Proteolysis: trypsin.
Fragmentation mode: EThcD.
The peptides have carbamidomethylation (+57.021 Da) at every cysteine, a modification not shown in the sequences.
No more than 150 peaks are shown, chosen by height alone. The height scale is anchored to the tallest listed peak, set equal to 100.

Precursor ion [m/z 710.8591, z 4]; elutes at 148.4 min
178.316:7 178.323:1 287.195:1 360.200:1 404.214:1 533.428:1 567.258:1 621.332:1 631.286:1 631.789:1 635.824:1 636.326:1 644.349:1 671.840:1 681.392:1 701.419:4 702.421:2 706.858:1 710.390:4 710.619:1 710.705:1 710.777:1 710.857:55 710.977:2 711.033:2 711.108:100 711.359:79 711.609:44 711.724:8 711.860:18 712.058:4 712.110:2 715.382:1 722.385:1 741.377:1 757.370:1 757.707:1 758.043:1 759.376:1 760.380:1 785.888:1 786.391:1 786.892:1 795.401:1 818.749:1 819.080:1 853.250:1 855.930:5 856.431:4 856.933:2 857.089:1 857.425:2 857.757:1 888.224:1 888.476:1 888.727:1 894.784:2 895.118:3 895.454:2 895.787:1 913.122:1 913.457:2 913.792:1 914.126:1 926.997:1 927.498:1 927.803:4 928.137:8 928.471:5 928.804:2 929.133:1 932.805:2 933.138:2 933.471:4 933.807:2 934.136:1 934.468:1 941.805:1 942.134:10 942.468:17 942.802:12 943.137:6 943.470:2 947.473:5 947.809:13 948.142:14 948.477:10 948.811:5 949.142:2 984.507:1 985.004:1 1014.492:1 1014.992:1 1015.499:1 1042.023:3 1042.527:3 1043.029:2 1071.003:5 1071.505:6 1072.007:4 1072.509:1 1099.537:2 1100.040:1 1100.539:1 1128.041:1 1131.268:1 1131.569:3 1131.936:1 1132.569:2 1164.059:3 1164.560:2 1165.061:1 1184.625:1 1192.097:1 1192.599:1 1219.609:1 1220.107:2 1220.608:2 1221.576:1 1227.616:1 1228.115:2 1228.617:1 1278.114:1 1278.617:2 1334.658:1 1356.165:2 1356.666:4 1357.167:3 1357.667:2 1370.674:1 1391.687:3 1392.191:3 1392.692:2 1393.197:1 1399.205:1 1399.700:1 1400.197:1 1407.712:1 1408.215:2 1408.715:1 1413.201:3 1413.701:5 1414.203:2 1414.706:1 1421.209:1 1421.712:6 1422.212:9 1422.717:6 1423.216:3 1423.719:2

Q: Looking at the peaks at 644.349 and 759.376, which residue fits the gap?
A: They sit 115.027 apart, and that matches aspartate (D) (residue mass 115.027).

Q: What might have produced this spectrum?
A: SALDALLEDWRPLVQAGDDDEDIRK [confident]

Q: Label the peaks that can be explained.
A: 567.258: y10++ | 631.286: y11++ | 785.888: y14++ | 1014.492: y17++ | 757.370: y19+++ | 1192.097: y20++ | 1227.616: y21++ | 818.749: y21+++ | 857.089: y22+++ | 894.784: y23+++ | 287.195: z2+ | 644.349: z5+ | 759.376: z6+ | 855.930: z15++ | 1071.003: z18++ | 1219.609: z21++ | 913.122: z24+++ | 635.824: b11++ | 404.214: c4+ | 701.419: c7+ | 1131.569: c10+ | 926.997: c17++ | 984.507: c18++ | 1042.023: c19++ | 1099.537: c20++ | 1164.059: c21++ | 1221.576: c22++ | 1278.114: c23++ | 1356.165: c24++ | 760.380: z6+H+ | 710.857: precursor++++ | 947.473: precursor+++ | 631.789: y11++ isotope | 636.326: b11++ isotope | 702.421: c7+ isotope | 711.108: precursor++++ isotope | 711.359: precursor++++ 2nd isotope | 711.609: precursor++++ 3rd isotope | 757.707: y19+++ isotope | 758.043: y19+++ 2nd isotope | 786.391: y14++ isotope | 786.892: y14++ 2nd isotope | 819.080: y21+++ isotope | 856.431: z15++ isotope | 856.933: z15++ 2nd isotope | 857.425: y22+++ isotope | 857.757: y22+++ 2nd isotope | 895.118: y23+++ isotope | 895.454: y23+++ 2nd isotope | 895.787: y23+++ 3rd isotope | 913.457: z24+++ isotope | 913.792: z24+++ 2nd isotope | 914.126: z24+++ 3rd isotope | 927.498: c17++ isotope | 947.809: precursor+++ isotope | 948.142: precursor+++ 2nd isotope | 948.477: precursor+++ 3rd isotope | 985.004: c18++ isotope | 1014.992: y17++ isotope | 1015.499: y17++ 2nd isotope | 1042.527: c19++ isotope | 1043.029: c19++ 2nd isotope | 1071.505: z18++ isotope | 1072.007: z18++ 2nd isotope | 1072.509: z18++ 3rd isotope | 1100.040: c20++ isotope | 1100.539: c20++ 2nd isotope | 1132.569: c10+ isotope | 1164.560: c21++ isotope | 1165.061: c21++ 2nd isotope | 1192.599: y20++ isotope | 1220.107: z21++ isotope | 1220.608: z21++ 2nd isotope | 1228.115: y21++ isotope | 1228.617: y21++ 2nd isotope | 1278.617: c23++ isotope | 1356.666: c24++ isotope | 1357.167: c24++ 2nd isotope | 1357.667: c24++ 3rd isotope

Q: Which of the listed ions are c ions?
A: c4, c7, c10, c17, c18, c19, c20, c21, c22, c23 and c24.

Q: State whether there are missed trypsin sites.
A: Yes: after R24 (1 in all).

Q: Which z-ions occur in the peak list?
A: z2, z5, z6, z15, z18, z21 and z24.